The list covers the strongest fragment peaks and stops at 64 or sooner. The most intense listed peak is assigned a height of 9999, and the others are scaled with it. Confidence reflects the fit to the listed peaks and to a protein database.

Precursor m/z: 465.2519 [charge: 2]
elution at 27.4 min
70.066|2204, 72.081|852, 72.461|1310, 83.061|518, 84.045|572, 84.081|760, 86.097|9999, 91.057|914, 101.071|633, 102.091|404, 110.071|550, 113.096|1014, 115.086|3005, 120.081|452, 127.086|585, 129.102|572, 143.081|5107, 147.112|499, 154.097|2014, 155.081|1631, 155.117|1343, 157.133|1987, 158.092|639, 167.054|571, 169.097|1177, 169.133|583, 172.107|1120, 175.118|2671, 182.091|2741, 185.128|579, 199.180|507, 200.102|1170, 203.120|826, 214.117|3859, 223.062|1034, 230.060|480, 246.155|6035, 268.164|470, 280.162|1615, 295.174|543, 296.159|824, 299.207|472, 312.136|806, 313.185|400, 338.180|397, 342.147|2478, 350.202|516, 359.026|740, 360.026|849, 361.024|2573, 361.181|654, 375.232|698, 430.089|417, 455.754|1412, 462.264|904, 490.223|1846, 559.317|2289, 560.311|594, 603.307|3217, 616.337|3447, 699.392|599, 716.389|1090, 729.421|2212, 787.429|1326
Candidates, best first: {"AAALLEDAR": 0.90}
Monoisotopic mass: 928.4978 Da; Bonds covered: 7 of 8; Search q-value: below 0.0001; Taxon: Nitrospira moscoviensis; Precursor neutral mass: 928.489 Da
Peak assignments:
70.066|2204 = ?, 72.081|852 = ?, 72.461|1310 = ?, 83.061|518 = ?, 84.045|572 = E-H2O immonium, 84.081|760 = ?, 86.097|9999 = L/I immonium, 91.057|914 = ?, 101.071|633 = ?, 102.091|404 = ?, 110.071|550 = ?, 113.096|1014 = ?, 115.086|3005 = a2, 120.081|452 = ?, 127.086|585 = ?, 129.102|572 = ?, 143.081|5107 = b2, 147.112|499 = ?, 154.097|2014 = ?, 155.081|1631 = ?, 155.117|1343 = ?, 157.133|1987 = int AL-CO, 158.092|639 = y1-NH3, 167.054|571 = ?, 169.097|1177 = ?, 169.133|583 = ?, 172.107|1120 = ?, 175.118|2671 = y1, 182.091|2741 = ?, 185.128|579 = int AL, 199.180|507 = ?, 200.102|1170 = ?, 203.120|826 = ?, 214.117|3859 = b3, 223.062|1034 = ?, 230.060|480 = ?, 246.155|6035 = y2, 268.164|470 = ?, 280.162|1615 = ?, 295.174|543 = ?, 296.159|824 = ?, 299.207|472 = ?, 312.136|806 = ?, 313.185|400 = ?, 338.180|397 = ?, 342.147|2478 = ?, 350.202|516 = ?, 359.026|740 = ?, 360.026|849 = ?, 361.024|2573 = ?, 361.181|654 = y3, 375.232|698 = ?, 430.089|417 = ?, 455.754|1412 = ?, 462.264|904 = ?, 490.223|1846 = y4, 559.317|2289 = ?, 560.311|594 = ?, 603.307|3217 = y5, 616.337|3447 = ?, 699.392|599 = ?, 716.389|1090 = y6, 729.421|2212 = ?, 787.429|1326 = y7
Further peaks fit a co-eluting peptide: QALGPSSLR, 2+, precursor 464.76. Ions: 200.102 b2 | 313.185 b3 | 375.232 y3 | 462.264 y4 | 559.317 y5 | 616.337 y6 | 729.421 y7

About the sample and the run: The sample was obtained from Nitrospira moscoviensis. Sample details: run type: fraction series; strain: M-1; genome: NZ_CP011801.1; material: cells; medium: NOB mineral salts medium with nitrite; setting: membrane bioreactor, steady state; extract: soluble protein fraction, high pH reversed-phase fractionated; fraction: high pH fraction 8. Digestion protease: trypsin. What were the spectra measured on? Q Exactive.